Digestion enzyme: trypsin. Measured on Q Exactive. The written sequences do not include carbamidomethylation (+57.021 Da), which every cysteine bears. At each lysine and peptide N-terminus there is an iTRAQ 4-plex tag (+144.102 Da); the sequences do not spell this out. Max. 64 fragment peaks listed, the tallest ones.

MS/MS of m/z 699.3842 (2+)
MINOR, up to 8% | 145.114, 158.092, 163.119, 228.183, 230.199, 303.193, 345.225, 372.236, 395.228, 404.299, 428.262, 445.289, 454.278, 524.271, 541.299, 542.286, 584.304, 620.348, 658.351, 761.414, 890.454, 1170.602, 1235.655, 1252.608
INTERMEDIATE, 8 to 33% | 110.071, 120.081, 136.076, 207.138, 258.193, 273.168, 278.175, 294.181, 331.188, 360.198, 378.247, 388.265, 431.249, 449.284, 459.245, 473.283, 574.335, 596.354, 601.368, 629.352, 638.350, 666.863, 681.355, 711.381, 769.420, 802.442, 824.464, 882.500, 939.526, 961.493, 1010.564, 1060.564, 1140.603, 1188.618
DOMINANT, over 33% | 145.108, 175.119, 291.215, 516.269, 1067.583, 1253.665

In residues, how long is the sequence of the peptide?
Residues: 12.

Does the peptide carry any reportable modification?
No modifications to list.

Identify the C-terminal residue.
Arginine, symbol R.

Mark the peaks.
y1+ 175.119; y7+ 769.420; y8+ 882.500; y9+ 939.526; y10+ 1010.564; y11+ 1067.583; b1+ 331.188; b3+ 459.245; b4+ 516.269; b5+ 629.352; y1-NH3+ 158.092; y5-NH3+ 584.304; y6-NH3+ 681.355; a1+ 303.193; a3+ 431.249; int(PPV) 294.181; int(PPVT) 395.228; int(PPVTE) 524.271; cleaved tag 145.108

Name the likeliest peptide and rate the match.
#1 WGAGIAPPVTER: confident

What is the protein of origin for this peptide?
Solute carrier family 22 member 16 (Slc22a16, Q497L8), residues 597 to 608.

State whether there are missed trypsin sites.
Missed sites: 0.